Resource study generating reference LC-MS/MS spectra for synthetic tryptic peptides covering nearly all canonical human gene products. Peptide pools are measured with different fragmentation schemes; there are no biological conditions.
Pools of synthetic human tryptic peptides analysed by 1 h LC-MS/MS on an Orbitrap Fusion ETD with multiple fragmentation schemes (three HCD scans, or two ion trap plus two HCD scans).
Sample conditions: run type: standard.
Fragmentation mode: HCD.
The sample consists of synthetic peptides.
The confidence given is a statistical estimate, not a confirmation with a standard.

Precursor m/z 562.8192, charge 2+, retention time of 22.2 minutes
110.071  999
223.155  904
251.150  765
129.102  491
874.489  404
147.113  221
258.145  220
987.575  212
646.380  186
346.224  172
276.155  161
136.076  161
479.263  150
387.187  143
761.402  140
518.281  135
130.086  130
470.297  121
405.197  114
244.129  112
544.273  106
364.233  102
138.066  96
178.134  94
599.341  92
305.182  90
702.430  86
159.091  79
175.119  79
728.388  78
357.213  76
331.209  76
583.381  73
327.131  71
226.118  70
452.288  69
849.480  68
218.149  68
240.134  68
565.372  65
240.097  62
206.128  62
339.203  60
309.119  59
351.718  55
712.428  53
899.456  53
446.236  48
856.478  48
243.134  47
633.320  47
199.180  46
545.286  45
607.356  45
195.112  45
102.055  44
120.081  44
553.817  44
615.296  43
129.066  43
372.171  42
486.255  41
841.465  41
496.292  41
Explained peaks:
* 102.055 = imm E
* 110.071 = imm H
* 129.102 = y1-18
* 130.086 = y1-17
* 147.113 = y1
* 223.155 = a2
* 240.134 = b4^2
* 243.134 = internal-LE
* 244.129 = internal-DK
* 251.150 = b2
* 258.145 = y2-18
* 276.155 = y2
* 346.224 = b3-18
* 351.718 = b6-18^2
* 357.213 = internal-IDK
* 364.233 = b3
* 387.187 = y3-18
* 405.197 = y3
* 470.297 = internal-LIDK
* 479.263 = b4
* 486.255 = internal-DKLE
* 518.281 = y4
* 553.817 = precursor-18^2
* 607.356 = b5
* 646.380 = y5
* 702.430 = b6-18
* 761.402 = y6
* 849.480 = b7
* 856.478 = y7-18
* 874.489 = y7
* 987.575 = y8
Putative IDs:
#1 HLIDKLEEK (prob. 99%)
Mods: none | Theoretical neutral mass: 1123.6237 Da | Bonds covered: 8 of 8